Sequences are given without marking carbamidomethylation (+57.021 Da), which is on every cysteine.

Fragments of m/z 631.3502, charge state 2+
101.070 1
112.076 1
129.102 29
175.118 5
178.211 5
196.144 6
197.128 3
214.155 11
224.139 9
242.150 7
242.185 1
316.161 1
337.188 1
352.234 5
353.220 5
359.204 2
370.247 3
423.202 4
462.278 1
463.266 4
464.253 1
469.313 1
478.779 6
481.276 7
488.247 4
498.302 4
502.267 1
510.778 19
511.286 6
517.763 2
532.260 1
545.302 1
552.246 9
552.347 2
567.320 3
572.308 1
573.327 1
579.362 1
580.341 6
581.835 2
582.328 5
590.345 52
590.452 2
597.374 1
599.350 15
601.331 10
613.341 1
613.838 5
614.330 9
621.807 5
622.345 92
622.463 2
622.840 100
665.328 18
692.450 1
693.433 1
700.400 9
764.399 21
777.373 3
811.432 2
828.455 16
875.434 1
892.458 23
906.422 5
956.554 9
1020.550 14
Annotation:
m/z 175.118: y1
m/z 423.202: y3
m/z 552.246: y4
m/z 665.328: y5
m/z 764.399: y6
m/z 892.458: y7
m/z 1020.550: y8
m/z 510.778: y8²⁺
m/z 567.320: y9²⁺
m/z 242.150: b2
m/z 370.247: b3
m/z 498.302: b4
m/z 597.374: b5
m/z 359.204: y3-CH4SO
m/z 488.247: y4-CH4SO
m/z 601.331: y5-CH4SO
m/z 700.400: y6-CH4SO
m/z 828.455: y7-CH4SO
m/z 875.434: y7-NH3
m/z 956.554: y8-CH4SO
m/z 478.779: y8-CH4SO²⁺
m/z 502.267: y8-NH3²⁺
m/z 224.139: b2-H2O
m/z 352.234: b3-H2O
m/z 353.220: b3-NH3
m/z 481.276: b4-NH3
m/z 579.362: b5-H2O
m/z 580.341: b5-NH3
m/z 692.450: b6-H2O
m/z 693.433: b6-NH3
m/z 101.070: a1
m/z 214.155: a2
m/z 599.350: parent-CH4SO²⁺
m/z 622.345: parent-H2O²⁺
m/z 622.840: parent-NH3²⁺
m/z 242.185: int LK
m/z 469.313: int LKQV
m/z 511.286: y8²⁺+i
Leading candidate: QLKQVIETM(+15.99)R 99%
Chemical formula: C53H96N16O17S | Monoisotopic mass: 1260.6860 Da | Share of listed intensity explained: 75% | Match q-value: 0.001 | Residues the ladder does not order: T8-M9

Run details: Recorded for this sample: run type: standard; material: synthetic tryptic peptide pool. Recorded with HCD fragmentation (instrument: Orbitrap Fusion ETD). Sample: chemically synthesised peptides.